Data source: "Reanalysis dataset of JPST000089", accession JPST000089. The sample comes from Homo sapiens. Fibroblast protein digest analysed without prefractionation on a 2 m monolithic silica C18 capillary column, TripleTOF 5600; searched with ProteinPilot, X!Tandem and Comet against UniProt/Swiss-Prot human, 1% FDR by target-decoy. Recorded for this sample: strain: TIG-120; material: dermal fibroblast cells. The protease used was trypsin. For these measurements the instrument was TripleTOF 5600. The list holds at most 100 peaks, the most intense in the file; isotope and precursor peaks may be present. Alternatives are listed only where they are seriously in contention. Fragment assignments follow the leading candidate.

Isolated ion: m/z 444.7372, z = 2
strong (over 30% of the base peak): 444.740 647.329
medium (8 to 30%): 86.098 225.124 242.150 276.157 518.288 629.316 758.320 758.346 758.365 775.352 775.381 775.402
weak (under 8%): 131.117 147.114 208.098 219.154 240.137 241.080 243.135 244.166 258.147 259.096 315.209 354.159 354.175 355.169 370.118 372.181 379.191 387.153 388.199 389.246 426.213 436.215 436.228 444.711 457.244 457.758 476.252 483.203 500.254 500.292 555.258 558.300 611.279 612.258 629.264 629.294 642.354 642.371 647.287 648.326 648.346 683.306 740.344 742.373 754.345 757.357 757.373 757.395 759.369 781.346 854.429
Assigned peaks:
ion	m/z
y1 +K	147.11
y2 +E	276.16
y3 +L	389.25
y4 +E	518.29
y5 +E	647.33
y6 +Q	775.38
y6++	388.20
b2 +LQ	242.15
b6	742.37
y2-H2O	258.15
y5-H2O	629.32
y6-H2O	757.37
y6-NH3	758.37
y6-H2O++	379.19
b2-NH3	225.12
b3-NH3	354.16
b4-NH3	483.20
p-NH3++	436.23
p++	444.74
EL internal	243.14
EE internal	259.10
EEL internal	372.18
QEE internal	387.15
immonium L/I	86.10
y6-NH3 M+1	759.37
Top candidate: LQEELEK - 80%; IQEELEK - 15%
Neutral mass: 887.460 Da